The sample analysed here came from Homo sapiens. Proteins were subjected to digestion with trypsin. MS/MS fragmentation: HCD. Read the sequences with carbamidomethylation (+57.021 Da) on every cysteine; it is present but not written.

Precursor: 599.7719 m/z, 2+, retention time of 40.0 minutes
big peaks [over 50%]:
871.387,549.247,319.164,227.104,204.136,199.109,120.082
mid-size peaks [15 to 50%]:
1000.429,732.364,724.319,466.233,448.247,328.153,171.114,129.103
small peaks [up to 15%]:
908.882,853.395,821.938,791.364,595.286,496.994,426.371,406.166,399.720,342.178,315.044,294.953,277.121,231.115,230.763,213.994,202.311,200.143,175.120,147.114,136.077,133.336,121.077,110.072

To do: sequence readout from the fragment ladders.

Precursor: m/z 599.7719; charge: 2+; neutral mass: 1197.529 Da.

y ions, from the C-terminus, starting at water plus a proton (19.018):
y1 147.114: +128.096 = K
y2 204.136: +57.022 = G
y3 319.164: +115.028 = a mass that would fit D
y4 466.233: +147.069 = F
y6 724.319: +258.086 = a mass that would fit E + E
y7 871.387: +147.068 = F
y8 1000.429: +129.042 = E
MH+ - last y ion: 198.11 = possibly P + T (order not shown)

b ladder, starting at 1.007 for a proton, read from the N-terminus:
b2 199.109: +198.102 = possibly P + T (order not shown)
b3 328.153: +129.044 = E

Together the steps give [gap 198.102]EF[gap 258.086]F[gap 115.028]GK, with each open stretch written as its mass.

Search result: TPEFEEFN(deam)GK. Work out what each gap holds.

198.102 = TP (calculated 198.100)
258.086 = EE (calculated 258.085)
115.028 = N(deam) (calculated 115.027)
Total: 1197.519 Da calculated, 1197.529 Da from the precursor.

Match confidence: 99%
What each peak is: 120.082 = immonium F; 129.103 = y1-H2O; 147.114 = y1; 171.114 = a2; 199.109 = b2; 204.136 = y2; 227.104 = int. PE; 277.121 = int. EF; 319.164 = y3; 328.153 = b3; 406.166 = int. EFE; 466.233 = y4; 549.247 = y9++; 724.319 = y6; 871.387 = y7; 1000.429 = y8